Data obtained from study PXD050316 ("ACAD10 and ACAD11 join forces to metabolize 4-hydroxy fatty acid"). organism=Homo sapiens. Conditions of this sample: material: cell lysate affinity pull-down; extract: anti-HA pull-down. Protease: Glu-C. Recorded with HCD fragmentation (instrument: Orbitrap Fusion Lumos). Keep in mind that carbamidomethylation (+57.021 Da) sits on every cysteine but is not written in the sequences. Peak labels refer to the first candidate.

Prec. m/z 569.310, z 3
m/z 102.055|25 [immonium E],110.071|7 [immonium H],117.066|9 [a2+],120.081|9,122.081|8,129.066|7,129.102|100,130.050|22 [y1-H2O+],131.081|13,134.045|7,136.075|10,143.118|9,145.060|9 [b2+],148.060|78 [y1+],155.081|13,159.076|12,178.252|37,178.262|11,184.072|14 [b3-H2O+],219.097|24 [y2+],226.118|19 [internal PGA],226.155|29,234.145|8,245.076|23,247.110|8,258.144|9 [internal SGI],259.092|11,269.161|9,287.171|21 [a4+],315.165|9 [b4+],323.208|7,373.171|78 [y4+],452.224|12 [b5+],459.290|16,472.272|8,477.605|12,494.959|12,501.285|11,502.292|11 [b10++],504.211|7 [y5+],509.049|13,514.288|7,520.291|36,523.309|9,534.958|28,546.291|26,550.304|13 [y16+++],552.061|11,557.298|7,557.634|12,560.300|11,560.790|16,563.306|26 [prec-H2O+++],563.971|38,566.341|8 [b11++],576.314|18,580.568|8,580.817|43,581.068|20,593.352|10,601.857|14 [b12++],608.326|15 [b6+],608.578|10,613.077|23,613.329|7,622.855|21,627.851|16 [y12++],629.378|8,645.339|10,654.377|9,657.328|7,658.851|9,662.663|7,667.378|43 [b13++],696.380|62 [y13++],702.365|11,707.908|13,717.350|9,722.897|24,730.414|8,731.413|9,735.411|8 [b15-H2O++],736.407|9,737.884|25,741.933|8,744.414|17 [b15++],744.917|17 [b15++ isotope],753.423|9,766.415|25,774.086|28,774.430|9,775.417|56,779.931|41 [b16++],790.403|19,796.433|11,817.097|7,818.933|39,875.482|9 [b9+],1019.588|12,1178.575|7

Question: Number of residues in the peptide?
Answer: 17 residues in total.

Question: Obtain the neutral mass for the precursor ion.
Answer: Taking the proton mass 1.00728 off the m/z and then multiplying by 3 gives 1704.908 Da.

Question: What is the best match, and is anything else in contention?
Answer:
1) GSGIHRPVAKKAMPGAE 99%